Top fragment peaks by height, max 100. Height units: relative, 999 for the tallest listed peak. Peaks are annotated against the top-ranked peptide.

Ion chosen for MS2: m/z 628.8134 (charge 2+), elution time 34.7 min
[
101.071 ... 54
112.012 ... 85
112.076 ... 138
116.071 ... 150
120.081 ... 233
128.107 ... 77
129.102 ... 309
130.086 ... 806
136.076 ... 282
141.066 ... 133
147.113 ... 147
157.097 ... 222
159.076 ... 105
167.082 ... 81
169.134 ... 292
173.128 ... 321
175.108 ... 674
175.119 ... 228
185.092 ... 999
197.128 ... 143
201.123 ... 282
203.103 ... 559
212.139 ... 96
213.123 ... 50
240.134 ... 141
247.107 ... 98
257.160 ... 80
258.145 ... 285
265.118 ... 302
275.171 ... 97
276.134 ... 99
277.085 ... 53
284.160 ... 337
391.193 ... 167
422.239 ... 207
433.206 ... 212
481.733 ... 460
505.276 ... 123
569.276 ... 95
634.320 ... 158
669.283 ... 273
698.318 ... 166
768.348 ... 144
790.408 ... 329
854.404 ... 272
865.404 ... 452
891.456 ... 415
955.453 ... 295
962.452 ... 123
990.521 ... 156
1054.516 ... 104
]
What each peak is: 147.113 y1 | 275.171 y2 | 422.239 y3 | 569.276 y4 | 698.318 y5 | 854.404 y7 | 955.453 y8 | 1054.516 y9 | 203.103 b2 | 129.102 y1-H2O | 130.086 y1-NH3 | 257.160 y2-H2O | 258.145 y2-NH3 | 505.276 y4-CH4SO | 634.320 y5-CH4SO | 790.408 y7-CH4SO | 891.456 y8-CH4SO | 990.521 y9-CH4SO | 185.092 b2-H2O | 284.160 b3-H2O | 175.108 a2 | 141.066 int. TG-H2O | 157.097 int. GV | 159.076 int. TG | 173.128 int. TV-CO | 201.123 int. TV | 276.134 int. FQ | 277.085 int. EM(+15.99) | 101.071 immonium Q | 120.081 immonium F
Best match: TTVTGVEM(+15.99)FQK, 99%
PTMs: oxidation on M8 | Formula: C54H89N13O19S | Mass error: +0.3 ppm | Share of listed intensity explained: 67% | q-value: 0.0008 | From protein: Elongation factor Tu (tuf, P33171) | Residues: 264-274 | Species: Synechococcus elongatus

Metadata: Sample organism: Synechococcus elongatus PCC 7942 = FACHB-805. The study examines how thylakoid membranes and photosynthetic complexes are formed in the cyanobacterium Synechococcus elongatus PCC 7942. Thylakoid biogenesis was modulated by light: cultures were grown 14 days under growth light or high light, then the high-light culture was moved to low light for 5 days. Thylakoid membrane proteomes were compared across these stages by label-free quantification. The protease here was trypsin. MS/MS acquired on Q Exactive.